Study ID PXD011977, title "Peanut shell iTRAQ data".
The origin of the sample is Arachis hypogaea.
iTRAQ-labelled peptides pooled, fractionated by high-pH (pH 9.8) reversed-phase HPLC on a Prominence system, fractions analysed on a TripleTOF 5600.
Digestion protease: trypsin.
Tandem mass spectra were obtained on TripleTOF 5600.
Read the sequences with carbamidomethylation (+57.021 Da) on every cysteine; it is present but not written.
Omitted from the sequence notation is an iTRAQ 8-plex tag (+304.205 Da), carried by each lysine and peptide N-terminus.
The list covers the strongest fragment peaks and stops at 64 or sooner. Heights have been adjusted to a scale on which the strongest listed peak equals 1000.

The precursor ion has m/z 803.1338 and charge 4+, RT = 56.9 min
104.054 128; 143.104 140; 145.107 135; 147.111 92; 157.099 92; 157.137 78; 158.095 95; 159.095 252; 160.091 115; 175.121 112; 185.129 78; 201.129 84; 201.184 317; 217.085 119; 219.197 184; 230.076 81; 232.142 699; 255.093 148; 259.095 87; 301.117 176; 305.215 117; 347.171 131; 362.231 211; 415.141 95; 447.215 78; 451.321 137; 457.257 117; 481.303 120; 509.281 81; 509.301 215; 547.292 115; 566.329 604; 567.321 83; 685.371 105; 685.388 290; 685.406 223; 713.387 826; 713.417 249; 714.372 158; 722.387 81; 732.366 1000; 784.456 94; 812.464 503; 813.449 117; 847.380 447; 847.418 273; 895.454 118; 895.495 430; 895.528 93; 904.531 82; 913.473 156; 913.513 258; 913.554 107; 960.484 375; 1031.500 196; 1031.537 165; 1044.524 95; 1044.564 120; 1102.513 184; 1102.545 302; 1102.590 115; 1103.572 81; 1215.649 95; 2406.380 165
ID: GFGFVTMSSETDMNDAIAALDGQSLDGR (99%)
Modifications: only the fixed ones
Mass error: +3.2 ppm
Bond coverage: 17 of 27
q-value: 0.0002
Protein's organism: Arachis hypogaea
Order not fixed by the main ion series: S8-A16, G22-Q23, S24-L25
Peak labels:
104.054 128 "Imm-M"; 143.104 140 "?"; 145.107 135 "?"; 147.111 92 "?"; 157.099 92 "?"; 157.137 78 "?"; 158.095 95 "y1-NH3"; 159.095 252 "?"; 160.091 115 "?"; 175.121 112 "y1"; 185.129 78 "int(AI)"; 201.129 84 "?"; 201.184 317 "?"; 217.085 119 "int(SE)"; 219.197 184 "?"; 230.076 81 "int(ND)"; 232.142 699 "y2"; 255.093 148 "?"; 259.095 87 "?"; 301.117 176 "int(NDA)"; 305.215 117 "whole tag"; 347.171 131 "y3"; 362.231 211 "b1"; 415.141 95 "?"; 447.215 78 "?"; 451.321 137 "?"; 457.257 117 "?"; 481.303 120 "a2"; 509.281 81 "?"; 509.301 215 "b2"; 547.292 115 "y5"; 566.329 604 "b3"; 567.321 83 "?"; 685.371 105 "?"; 685.388 290 "?"; 685.406 223 "a4"; 713.387 826 "b4"; 713.417 249 "?"; 714.372 158 "?"; 722.387 81 "?"; 732.366 1000 "y7"; 784.456 94 "?"; 812.464 503 "b5"; 813.449 117 "?"; 847.380 447 "y8"; 847.418 273 "?"; 895.454 118 "?"; 895.495 430 "b6-H2O"; 895.528 93 "?"; 904.531 82 "?"; 913.473 156 "?"; 913.513 258 "b6"; 913.554 107 "?"; 960.484 375 "y9"; 1031.500 196 "y10"; 1031.537 165 "?"; 1044.524 95 "?"; 1044.564 120 "b7"; 1102.513 184 "?"; 1102.545 302 "y11"; 1102.590 115 "?"; 1103.572 81 "?"; 1215.649 95 "y12"; 2406.380 165 "?"